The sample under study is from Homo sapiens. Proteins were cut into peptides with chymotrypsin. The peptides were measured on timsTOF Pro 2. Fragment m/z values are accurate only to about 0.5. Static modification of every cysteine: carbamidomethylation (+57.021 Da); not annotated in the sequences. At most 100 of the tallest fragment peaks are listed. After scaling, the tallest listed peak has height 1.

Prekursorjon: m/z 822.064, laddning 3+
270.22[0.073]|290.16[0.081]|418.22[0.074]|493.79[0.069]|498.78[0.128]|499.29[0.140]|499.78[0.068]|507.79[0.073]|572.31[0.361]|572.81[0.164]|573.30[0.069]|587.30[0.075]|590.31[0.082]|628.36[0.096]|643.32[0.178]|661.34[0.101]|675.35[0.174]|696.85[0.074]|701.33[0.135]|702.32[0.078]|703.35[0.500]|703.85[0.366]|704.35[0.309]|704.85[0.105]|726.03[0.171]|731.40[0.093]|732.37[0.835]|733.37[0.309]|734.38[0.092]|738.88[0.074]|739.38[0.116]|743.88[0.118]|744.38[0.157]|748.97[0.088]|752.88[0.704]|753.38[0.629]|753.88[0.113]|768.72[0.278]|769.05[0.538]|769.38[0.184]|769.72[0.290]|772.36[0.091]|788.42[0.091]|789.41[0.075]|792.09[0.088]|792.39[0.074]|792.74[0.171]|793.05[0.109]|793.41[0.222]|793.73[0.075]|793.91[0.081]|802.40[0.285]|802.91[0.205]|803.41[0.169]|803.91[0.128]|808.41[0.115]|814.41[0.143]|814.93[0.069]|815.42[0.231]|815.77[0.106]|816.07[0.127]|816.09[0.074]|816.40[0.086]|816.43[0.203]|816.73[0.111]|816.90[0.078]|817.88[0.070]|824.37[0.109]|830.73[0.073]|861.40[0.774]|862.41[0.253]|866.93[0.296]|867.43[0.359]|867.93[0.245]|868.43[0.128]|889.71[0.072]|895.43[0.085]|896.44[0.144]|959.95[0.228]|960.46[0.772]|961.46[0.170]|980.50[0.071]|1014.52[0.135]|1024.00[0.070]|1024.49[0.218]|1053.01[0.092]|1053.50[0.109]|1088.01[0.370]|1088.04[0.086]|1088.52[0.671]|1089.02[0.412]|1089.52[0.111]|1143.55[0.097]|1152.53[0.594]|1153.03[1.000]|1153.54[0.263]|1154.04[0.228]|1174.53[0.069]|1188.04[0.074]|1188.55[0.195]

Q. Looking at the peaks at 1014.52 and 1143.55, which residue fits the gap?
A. The distance between the peaks is 129.03, which fits the residue mass of glutamate (E), 129.04.

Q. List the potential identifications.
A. LRSVGDGETVEFDVVEGEKGAEAA (99%)

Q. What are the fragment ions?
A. {"270.22": "b2", "290.16": "y3", "418.22": "y5", "507.79": "b10++", "572.31": "b11++", "628.36": "b6", "661.34": "y13++", "675.35": "y7", "703.35": "b13++", "726.03": "y14++ or b21+++", "732.37": "y8", "733.37": "y8 M+1", "752.88": "b14++", "769.05": "b22+++", "802.40": "b15++", "814.41": "b8", "816.09": "prec-H2O+++", "816.90": "y16-H2O++", "861.40": "y9", "862.41": "y9 M+1", "866.93": "b16++", "895.43": "b17++", "959.95": "b18++", "960.46": "y10", "961.46": "y10 M+1", "1014.52": "b10", "1024.00": "b19++", "1088.52": "b21++", "1143.55": "b11", "1153.03": "b22++", "1174.53": "y12", "1188.04": "b23++"}

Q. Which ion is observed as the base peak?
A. Peak m/z 1153.03 -> b22++: the first 22 residues (LRSVGDGETVEFDVVEGEKGAE), charge 2+.

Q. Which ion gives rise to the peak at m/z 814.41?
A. The peak at m/z 814.41 is b8: the first 8 residues (LRSVGDGE), charge 1+.

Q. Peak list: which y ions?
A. y3, y5, y7, y8, y9, y10, y12 and y13.

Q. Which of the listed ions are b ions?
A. b2, b6, b8, b10, b11, b13, b14, b15, b16, b17, b18, b19, b21, b22 and b23.